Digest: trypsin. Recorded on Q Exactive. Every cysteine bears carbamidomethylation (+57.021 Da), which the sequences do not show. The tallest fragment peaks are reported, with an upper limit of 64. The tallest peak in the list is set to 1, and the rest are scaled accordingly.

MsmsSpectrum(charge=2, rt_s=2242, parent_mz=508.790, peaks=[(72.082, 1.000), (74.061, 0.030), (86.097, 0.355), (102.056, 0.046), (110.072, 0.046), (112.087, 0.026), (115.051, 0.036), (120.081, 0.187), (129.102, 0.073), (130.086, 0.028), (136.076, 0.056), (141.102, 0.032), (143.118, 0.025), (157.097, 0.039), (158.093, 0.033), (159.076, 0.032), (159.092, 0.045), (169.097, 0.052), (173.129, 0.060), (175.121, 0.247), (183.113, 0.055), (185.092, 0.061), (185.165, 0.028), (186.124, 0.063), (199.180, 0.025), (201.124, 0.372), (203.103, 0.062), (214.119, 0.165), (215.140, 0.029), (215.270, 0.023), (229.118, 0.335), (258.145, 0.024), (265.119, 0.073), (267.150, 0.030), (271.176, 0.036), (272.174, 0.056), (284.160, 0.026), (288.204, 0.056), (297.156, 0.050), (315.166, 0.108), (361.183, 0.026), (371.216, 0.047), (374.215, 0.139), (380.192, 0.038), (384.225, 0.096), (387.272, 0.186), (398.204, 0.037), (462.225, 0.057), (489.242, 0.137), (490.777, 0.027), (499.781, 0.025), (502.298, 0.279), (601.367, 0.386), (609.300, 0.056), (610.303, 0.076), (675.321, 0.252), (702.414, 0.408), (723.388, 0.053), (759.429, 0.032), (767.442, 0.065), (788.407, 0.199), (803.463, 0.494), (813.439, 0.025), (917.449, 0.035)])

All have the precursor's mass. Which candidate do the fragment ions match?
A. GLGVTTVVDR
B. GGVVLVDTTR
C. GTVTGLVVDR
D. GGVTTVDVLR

D
b and y ions that find a matching peak: 1 for A, 4 for B, 5 for C and 10 for D.

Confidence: confident, 99%
Peak annotations: 72.08 = Imm-V; 74.06 = Imm-T; 86.10 = Imm-L/I; 112.09 = Imm-R-NH3; 115.05 = b2; 129.10 = int GV-CO; 157.10 = int GV; 158.09 = y1-NH3; 173.13 = int VT-CO; 175.12 = y1; 183.11 = int VT-H2O; 185.09 = int TT-H2O; 186.12 = a3; 201.12 = int VT; 203.10 = int TT; 214.12 = b3; 258.15 = int GVT; 271.18 = y2-NH3; 288.20 = y2; 297.16 = b4-H2O; 315.17 = b4; 387.27 = y3; 398.20 = b5-H2O; 499.78 = parent-H2O^2+; 502.30 = y4; 601.37 = y5; 702.41 = y6; 803.46 = y7